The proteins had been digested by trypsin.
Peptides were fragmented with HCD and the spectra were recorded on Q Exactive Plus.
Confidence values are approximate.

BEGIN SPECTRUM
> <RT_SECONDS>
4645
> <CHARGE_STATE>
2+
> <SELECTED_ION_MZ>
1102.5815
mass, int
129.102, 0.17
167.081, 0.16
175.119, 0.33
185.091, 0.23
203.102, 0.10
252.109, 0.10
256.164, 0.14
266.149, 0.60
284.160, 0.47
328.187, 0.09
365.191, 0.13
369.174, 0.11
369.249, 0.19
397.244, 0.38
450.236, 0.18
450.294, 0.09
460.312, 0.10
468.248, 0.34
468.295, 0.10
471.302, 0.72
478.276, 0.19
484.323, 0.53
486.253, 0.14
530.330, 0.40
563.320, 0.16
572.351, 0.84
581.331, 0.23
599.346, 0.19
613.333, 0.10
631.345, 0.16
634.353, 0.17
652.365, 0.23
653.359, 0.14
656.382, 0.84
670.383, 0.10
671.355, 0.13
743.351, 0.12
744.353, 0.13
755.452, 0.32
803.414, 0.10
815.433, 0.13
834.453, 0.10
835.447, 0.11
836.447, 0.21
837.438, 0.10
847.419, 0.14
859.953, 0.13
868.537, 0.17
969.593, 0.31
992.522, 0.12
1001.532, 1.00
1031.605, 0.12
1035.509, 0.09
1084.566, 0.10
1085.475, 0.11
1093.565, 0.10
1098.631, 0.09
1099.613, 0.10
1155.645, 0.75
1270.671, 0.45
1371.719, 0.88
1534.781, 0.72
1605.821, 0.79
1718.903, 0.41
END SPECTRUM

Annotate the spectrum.
mz,ion
175.119,y1
471.302,y4
656.382,y6
755.452,y7
868.537,y8
969.593,y9
1098.631,y10
1155.645,y11
1270.671,y12
1371.719,y13
1534.781,y14
803.414,y15++
1718.903,y16
859.953,y16++
1001.532,y19++
203.102,b2
486.253,b5
599.346,b6
670.383,b7
992.522,y19-H2O++
185.091,b2-H2O
369.174,b4-H2O
468.248,b5-H2O
581.331,b6-H2O
652.365,b7-H2O
815.433,b8-H2O
1093.565,precursor-H2O++
266.149,internal-PSV-H2O
284.160,internal-PSV
397.244,internal-PSVI
631.345,internal-PSVIAY

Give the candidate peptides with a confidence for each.
TTPSVIAYTDGETLVGQPAKR
Estimated confidence: high
Runners-up: none in contention

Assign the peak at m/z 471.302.
m/z 471.302 is due to y4, that is, the last 4 residues (PAKR), charge 1+.

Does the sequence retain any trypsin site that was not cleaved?
Yes, 1: after K20.